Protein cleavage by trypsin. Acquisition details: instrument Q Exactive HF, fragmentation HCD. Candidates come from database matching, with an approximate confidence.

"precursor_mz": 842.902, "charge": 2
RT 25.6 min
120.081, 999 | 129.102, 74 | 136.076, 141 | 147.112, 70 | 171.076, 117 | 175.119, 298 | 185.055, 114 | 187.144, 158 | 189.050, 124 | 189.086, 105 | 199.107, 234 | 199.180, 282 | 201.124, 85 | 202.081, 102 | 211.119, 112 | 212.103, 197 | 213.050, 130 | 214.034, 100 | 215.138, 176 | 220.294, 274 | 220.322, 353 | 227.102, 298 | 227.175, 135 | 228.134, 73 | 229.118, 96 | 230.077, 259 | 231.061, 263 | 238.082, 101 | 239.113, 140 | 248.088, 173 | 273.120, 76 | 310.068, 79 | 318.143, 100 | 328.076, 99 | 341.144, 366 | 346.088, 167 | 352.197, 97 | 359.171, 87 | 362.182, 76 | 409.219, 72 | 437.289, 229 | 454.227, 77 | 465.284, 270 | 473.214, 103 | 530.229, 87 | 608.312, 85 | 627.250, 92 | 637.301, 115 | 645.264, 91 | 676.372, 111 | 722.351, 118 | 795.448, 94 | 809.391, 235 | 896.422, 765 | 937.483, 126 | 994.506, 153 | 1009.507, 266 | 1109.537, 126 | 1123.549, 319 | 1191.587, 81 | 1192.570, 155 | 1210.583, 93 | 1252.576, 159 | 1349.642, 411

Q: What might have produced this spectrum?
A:
#1 TSFPENLSSNAQYAR - confident, 99%

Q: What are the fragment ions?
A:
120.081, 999 imm. F | 129.102, 74 none | 136.076, 141 imm. Y | 147.112, 70 none | 171.076, 117 b2-H2O | 175.119, 298 y1 | 185.055, 114 none | 187.144, 158 none | 189.050, 124 none | 189.086, 105 b2 | 199.107, 234 none | 199.180, 282 none | 201.124, 85 none | 202.081, 102 none | 211.119, 112 none | 212.103, 197 none | 213.050, 130 none | 214.034, 100 none | 215.138, 176 none | 220.294, 274 none | 220.322, 353 none | 227.102, 298 none | 227.175, 135 none | 228.134, 73 none | 229.118, 96 none | 230.077, 259 none | 231.061, 263 none | 238.082, 101 none | 239.113, 140 none | 248.088, 173 none | 273.120, 76 int. SNA | 310.068, 79 none | 318.143, 100 b3-H2O | 328.076, 99 none | 341.144, 366 int. PEN | 346.088, 167 none | 352.197, 97 none | 359.171, 87 none | 362.182, 76 none | 409.219, 72 y3 | 437.289, 229 none | 454.227, 77 int. PENL | 465.284, 270 none | 473.214, 103 none | 530.229, 87 none | 608.312, 85 y5 | 627.250, 92 none | 637.301, 115 none | 645.264, 91 none | 676.372, 111 none | 722.351, 118 y6 | 795.448, 94 none | 809.391, 235 y7 | 896.422, 765 y8 | 937.483, 126 none | 994.506, 153 none | 1009.507, 266 y9 | 1109.537, 126 none | 1123.549, 319 y10 | 1191.587, 81 none | 1192.570, 155 none | 1210.583, 93 none | 1252.576, 159 y11 | 1349.642, 411 y12

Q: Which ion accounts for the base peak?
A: For m/z 120.081, the assignment is imm. F: the immonium ion of phenylalanine.

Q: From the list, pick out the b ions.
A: b2.

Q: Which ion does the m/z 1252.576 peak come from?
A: Identity of m/z 1252.576: y11 - the last 11 residues (ENLSSNAQYAR), charge 1+.

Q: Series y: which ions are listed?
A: y1, y3, y5, y6, y7, y8, y9, y10, y11 and y12.